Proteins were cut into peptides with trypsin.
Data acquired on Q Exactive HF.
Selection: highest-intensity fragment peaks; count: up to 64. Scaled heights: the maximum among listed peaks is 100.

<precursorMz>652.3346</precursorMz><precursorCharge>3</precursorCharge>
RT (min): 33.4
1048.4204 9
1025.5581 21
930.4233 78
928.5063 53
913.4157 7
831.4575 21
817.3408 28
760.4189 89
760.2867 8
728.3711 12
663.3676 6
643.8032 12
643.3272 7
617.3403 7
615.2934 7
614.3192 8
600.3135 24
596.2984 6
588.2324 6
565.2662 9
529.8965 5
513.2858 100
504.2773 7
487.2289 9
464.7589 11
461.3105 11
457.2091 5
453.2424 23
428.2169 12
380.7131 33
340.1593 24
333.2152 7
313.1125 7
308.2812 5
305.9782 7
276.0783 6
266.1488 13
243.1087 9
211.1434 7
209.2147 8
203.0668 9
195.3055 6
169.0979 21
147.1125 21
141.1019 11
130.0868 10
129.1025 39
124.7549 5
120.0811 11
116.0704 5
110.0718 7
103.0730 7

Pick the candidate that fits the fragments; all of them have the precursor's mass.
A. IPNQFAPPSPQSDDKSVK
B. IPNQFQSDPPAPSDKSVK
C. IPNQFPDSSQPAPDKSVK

Candidate B: IPNQFQSDPPAPSDKSVK. Looking at matched b and y ions, we get 6 for A, 17 for B and 6 for C.

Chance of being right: 0.99
Marked peaks:
- F immonium, 120.0811
- y1-H2O, 129.1025
- y1-NH3, 130.0868
- internal-PA-CO, 141.1019
- y1, 147.1125
- internal-PA, 169.0979
- internal-SD, 203.0668
- b2, 211.1434
- internal-NQ, 243.1087
- internal-PPA, 266.1488
- y3, 333.2152
- internal-PNQ, 340.1593
- y7²⁺, 380.7131
- internal-PSDK, 428.2169
- b4, 453.2424
- y4, 461.3105
- y9²⁺, 464.7589
- internal-PNQF, 487.2289
- y10-H2O²⁺, 504.2773
- y10²⁺, 513.2858
- b5, 600.3135
- y12²⁺, 614.3192
- y6, 663.3676
- b6, 728.3711
- y7, 760.4189
- y8, 831.4575
- b8-NH3, 913.4157
- y9, 928.5063
- b8, 930.4233
- y10, 1025.5581